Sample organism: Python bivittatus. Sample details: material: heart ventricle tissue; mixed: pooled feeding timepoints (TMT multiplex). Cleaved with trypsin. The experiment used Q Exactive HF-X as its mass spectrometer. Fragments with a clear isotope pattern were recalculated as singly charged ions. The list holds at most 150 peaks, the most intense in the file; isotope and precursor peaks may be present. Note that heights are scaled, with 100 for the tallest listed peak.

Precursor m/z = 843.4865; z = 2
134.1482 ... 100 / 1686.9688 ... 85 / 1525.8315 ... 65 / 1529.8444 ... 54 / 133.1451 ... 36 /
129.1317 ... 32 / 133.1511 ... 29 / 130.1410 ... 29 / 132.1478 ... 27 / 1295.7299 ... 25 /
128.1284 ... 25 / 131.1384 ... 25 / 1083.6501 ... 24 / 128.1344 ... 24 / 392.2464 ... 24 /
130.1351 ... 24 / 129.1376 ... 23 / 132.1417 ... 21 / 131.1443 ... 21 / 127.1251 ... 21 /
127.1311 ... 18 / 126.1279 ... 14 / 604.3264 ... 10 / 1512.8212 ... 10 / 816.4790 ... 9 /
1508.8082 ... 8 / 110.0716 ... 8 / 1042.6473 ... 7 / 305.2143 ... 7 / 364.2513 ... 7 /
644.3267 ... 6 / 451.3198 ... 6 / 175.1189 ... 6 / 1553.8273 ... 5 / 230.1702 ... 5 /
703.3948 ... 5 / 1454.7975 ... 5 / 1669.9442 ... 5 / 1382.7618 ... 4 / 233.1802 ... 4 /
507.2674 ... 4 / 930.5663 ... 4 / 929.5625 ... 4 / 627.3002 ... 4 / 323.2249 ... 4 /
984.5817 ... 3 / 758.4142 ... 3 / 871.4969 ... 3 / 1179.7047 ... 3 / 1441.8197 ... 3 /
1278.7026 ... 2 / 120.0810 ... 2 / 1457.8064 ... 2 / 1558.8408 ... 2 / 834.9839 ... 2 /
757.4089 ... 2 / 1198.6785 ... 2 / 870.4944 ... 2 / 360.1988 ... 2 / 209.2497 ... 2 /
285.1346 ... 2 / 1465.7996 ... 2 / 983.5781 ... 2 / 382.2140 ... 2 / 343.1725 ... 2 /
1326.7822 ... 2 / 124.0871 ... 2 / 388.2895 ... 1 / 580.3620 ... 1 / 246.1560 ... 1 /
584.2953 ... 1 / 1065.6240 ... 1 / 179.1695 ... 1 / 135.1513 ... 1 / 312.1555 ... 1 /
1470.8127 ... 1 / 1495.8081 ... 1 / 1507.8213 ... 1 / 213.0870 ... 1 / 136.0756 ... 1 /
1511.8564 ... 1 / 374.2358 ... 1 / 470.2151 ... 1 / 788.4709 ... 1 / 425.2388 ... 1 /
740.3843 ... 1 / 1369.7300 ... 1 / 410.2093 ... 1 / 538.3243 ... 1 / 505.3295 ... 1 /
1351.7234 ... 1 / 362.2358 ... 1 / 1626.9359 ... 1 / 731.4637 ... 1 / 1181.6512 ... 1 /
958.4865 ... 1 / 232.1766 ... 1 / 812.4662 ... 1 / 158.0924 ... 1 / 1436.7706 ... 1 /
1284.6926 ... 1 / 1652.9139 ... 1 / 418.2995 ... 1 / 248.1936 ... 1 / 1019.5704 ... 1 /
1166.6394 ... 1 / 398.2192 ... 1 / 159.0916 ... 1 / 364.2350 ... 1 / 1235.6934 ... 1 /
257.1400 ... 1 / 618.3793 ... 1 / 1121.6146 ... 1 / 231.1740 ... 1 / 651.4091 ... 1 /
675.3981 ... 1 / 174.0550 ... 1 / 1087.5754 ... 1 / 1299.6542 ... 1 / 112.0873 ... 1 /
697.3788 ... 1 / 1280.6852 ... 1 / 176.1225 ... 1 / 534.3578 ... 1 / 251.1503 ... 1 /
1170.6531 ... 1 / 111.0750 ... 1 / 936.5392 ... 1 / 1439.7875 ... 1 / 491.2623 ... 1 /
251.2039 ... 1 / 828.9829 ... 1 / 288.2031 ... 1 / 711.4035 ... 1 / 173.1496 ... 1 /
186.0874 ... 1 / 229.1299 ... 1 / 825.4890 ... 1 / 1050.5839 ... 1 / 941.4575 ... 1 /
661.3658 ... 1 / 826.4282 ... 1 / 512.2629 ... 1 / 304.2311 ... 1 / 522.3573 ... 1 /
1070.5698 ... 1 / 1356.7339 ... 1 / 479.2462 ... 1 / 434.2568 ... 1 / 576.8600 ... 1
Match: [TMTpro]-SPDVLLLHFNAR, 0.99
PTMs: a TMTpro tag on the N-terminus; Theoretical neutral mass: 1684.9585 Da; Precursor mass error: -0.0 ppm; Matched intensity: 61%; Neutral mass: 1684.958 Da; Order taken from the database: P2-D3
What each peak is: Imm-H (110.0716), Imm-H M+1 (111.0750), Imm-R-NH3 (112.0873), Imm-F (120.0810), reporter (126.1279), reporter (127.1251), reporter (127.1311), reporter (128.1284), reporter (128.1344), reporter (129.1317), reporter (129.1376), reporter (130.1351), reporter (130.1410), reporter (131.1384), reporter (131.1443), reporter (132.1417), reporter (132.1478), reporter (133.1451), reporter (133.1511), reporter (134.1482), reporter (135.1513), y1-NH3 (158.0924), y1 (175.1189), y1 M+1 (176.1225), y2-NH3 (229.1299), y2 (246.1560), tag ion (305.2143), PDV internal (312.1555), y3-NH3 (343.1725), y3 (360.1988), LLH internal (364.2350), a1 (364.2513), b1 (392.2464), LHF internal (398.2192), PDVL internal (425.2388), HFNA internal (470.2151), y4 (507.2674), LHFN internal (512.2629), PDVLL internal (538.3243), b3 (604.3264), y5-NH3 (627.3002), y5 (644.3267), PDVLLL internal (651.4091), a4 (675.3981), b4 (703.3948), y6-NH3 (740.3843), y6 (757.4089), b5 (816.4790), y7 (870.4944), b6 (929.5625), b6 M+1 (930.5663), y8 (983.5781), b7 (1042.6473), y9-NH3 (1065.6240), b8 (1179.7047), b9 (1326.7822), b11 (1511.8564)